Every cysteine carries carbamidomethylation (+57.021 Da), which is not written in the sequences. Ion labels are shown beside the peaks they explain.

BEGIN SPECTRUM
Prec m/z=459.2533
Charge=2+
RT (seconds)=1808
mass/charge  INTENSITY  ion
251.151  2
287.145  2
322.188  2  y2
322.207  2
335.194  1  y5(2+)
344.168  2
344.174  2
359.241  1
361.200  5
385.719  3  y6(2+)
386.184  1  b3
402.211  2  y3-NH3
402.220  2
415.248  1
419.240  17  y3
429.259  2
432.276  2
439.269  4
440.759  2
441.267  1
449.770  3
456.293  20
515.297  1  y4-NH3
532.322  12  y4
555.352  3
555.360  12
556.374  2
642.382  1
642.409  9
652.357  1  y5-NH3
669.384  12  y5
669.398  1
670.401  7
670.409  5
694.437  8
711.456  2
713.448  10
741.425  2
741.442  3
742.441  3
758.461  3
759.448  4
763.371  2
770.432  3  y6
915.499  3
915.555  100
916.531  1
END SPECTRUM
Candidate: FTHLPFR
Match confidence: 0.99
Mods: none
Formula: C45H64N12O9
Explained intensity: 20%
Backbone bonds with an ion: 5 of 6
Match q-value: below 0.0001
From protein: Fumarate hydratase class II (fumC, A0A3M7LEN2)
Organism: Chryseobacterium nematophagum
Neutral mass: 916.492 Da
Stretches of unproven order: F6-R7

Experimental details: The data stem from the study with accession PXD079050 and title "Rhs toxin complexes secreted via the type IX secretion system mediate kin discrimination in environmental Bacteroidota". Sample organism: Chryseobacterium nematophagum. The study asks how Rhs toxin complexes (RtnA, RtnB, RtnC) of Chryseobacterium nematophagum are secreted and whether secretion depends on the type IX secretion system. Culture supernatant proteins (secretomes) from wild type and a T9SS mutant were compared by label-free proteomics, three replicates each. Experimental condition: material: culture supernatant (secreted proteins); time: overnight culture; extract: TCA precipitation. The peptides result from digestion with trypsin. MS used: timsTOF HT.